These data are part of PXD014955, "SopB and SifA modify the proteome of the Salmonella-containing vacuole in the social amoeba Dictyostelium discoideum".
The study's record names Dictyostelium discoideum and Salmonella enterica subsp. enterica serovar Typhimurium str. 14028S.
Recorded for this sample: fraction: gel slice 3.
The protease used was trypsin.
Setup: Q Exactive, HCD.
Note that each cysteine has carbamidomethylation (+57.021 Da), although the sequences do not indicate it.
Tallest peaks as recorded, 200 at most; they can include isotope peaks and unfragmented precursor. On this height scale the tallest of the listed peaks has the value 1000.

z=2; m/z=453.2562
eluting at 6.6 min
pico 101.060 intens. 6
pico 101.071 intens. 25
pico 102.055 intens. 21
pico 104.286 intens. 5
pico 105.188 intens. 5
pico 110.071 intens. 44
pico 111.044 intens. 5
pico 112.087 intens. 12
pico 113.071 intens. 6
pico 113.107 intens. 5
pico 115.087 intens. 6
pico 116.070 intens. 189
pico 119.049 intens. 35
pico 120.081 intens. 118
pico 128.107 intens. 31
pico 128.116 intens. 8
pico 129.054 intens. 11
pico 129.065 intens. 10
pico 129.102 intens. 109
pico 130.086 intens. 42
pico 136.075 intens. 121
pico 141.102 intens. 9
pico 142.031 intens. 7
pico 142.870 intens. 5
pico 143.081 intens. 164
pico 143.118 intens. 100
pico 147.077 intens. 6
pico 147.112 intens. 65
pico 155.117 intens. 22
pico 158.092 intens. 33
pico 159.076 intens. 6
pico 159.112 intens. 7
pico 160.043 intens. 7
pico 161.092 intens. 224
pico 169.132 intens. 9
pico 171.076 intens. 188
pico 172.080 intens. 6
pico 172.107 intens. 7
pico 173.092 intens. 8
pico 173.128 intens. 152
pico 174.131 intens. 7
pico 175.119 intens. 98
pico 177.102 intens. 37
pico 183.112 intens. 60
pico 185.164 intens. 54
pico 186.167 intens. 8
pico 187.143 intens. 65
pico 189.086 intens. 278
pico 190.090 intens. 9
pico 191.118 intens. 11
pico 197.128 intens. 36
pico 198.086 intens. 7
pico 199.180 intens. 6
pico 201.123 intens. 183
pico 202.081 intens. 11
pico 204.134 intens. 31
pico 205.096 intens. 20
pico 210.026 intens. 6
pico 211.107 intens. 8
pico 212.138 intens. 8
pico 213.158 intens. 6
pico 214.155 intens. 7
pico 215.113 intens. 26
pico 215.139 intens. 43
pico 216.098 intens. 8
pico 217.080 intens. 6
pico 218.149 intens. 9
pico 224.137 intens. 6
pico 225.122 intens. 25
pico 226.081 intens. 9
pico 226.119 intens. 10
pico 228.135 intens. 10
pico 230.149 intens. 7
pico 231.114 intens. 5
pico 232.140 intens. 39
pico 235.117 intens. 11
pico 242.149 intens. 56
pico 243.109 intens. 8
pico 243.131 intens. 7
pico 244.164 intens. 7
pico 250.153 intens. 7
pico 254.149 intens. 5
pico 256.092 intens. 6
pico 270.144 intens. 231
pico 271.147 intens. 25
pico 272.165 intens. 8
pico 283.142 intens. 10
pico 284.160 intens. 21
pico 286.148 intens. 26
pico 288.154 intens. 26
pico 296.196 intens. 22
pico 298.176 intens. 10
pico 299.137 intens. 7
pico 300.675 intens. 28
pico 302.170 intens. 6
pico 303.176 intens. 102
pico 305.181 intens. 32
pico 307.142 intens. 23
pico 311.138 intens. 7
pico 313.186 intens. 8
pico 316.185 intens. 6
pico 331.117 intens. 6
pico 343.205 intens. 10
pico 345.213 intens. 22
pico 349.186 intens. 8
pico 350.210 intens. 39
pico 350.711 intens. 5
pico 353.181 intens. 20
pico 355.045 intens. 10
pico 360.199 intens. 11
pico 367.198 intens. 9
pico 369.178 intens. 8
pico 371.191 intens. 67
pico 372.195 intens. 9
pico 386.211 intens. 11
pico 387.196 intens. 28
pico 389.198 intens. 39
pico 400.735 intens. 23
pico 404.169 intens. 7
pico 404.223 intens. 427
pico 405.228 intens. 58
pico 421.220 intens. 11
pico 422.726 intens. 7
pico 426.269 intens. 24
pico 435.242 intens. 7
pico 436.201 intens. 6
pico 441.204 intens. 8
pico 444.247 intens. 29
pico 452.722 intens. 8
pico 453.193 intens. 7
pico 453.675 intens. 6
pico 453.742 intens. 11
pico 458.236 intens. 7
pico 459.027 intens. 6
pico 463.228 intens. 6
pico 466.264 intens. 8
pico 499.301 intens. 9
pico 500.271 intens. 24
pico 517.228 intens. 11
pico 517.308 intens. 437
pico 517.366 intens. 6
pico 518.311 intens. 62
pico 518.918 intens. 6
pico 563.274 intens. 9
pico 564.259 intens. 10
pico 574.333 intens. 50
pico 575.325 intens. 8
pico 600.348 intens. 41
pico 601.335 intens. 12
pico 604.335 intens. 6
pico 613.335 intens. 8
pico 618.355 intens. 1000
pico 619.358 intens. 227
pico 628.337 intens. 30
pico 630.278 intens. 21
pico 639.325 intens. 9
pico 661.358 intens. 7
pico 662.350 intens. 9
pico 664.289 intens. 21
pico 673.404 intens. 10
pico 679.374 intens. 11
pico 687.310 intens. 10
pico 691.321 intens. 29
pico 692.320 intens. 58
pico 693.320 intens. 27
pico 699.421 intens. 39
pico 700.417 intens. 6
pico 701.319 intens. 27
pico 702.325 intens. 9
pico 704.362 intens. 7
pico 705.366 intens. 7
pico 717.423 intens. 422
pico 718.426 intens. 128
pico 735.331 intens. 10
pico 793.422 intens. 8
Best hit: STVTLTAGR
Match confidence: confident
Measured neutral mass: 904.498 Da
Assigned peaks: 618.355 y6, 517.308 y5, 404.223 y4, 717.423 y7, 189.086 b2, 270.144 b3-H2O, 619.358 y6 13C, 161.092 a2, 171.076 b2-H2O, 201.123 int(TV), 173.128 int(TV-CO), 718.426 y7 13C, 303.176 y3, 175.119 y1, 371.191 b4-H2O, 187.143 int(TL-CO), 518.311 y5 13C, 183.112 int(TV-H2O), 405.228 y4 13C, 215.139 int(TL), 600.348 y6-H2O, 389.198 b4, 232.140 y2, 350.210 y7-H2O++, 197.128 int(TL-H2O), 158.092 y1-NH3, 444.247 p-H2O++, 300.675 y6-H2O++, 387.196 y4-NH3, 286.148 y3-NH3, 215.113 y2-NH3, 288.154 b3, 271.147 b3-H2O 13C, 101.071 int(AG-CO), 400.735 y8-H2O++, 284.160 int(TVT-H2O), 112.087 imm(R-NH3), 386.211 y4-H2O, 298.176 int(TLT-H2O), 129.065 int(AG), 499.301 y5-H2O, 372.195 b4-H2O 13C, 190.090 b2 13C, 173.092 int(TA), 174.131 int(TV-CO) 13C, 250.153 y5-H2O++, 316.185 int(TLT), 172.080 b2-H2O 13C, 302.170 int(TVT), 350.711 y7-H2O++ 13C